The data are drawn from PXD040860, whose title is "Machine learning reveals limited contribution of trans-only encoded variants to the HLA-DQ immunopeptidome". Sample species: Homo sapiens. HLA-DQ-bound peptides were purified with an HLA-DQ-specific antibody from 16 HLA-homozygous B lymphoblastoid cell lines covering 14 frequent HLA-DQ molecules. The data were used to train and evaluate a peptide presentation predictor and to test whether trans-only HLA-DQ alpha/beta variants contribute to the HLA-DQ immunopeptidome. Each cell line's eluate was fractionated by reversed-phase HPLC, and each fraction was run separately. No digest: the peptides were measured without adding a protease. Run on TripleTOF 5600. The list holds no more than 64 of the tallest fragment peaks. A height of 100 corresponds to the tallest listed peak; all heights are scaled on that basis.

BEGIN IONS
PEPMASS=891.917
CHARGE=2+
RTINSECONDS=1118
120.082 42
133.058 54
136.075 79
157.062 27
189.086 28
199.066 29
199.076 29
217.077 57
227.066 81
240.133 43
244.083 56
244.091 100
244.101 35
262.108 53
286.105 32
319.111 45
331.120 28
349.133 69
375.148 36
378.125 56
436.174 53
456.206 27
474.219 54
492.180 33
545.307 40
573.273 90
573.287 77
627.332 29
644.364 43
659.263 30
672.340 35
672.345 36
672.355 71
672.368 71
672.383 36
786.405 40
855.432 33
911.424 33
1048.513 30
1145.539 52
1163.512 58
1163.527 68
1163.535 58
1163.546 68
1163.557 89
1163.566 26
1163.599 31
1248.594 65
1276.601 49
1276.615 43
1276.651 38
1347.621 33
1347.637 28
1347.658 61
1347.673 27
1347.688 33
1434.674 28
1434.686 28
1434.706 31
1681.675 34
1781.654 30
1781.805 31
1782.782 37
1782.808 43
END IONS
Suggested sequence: KETDVVNFDDIASSEN (confidence 99%)
Explained intensity: 44%; Source protein: CD2-associated protein (CD2AP, Q9Y5K6); Location: 470-485; Observed mass: 1781.819 Da; Stretches of unproven order: K1-D4, F8-D9
Assignments:
120.082 → imm. F
133.058 → y1
240.133 → b2-H2O
244.091 → y2-H2O
262.108 → y2
331.120 → y3-H2O
349.133 → y3
375.148 → int. ASSE
378.125 → int. FDD
436.174 → y4
456.206 → b4-H2O
474.219 → b4
573.273 → b10-H2O++
573.287 → b5
644.364 → a6
672.355 → b6
786.405 → b7
1048.513 → b9
1145.539 → b10-H2O
1163.527 → b10
1248.594 → a11
1276.601 → b11
1347.637 → b12
1434.674 → b13
1782.808 → precursor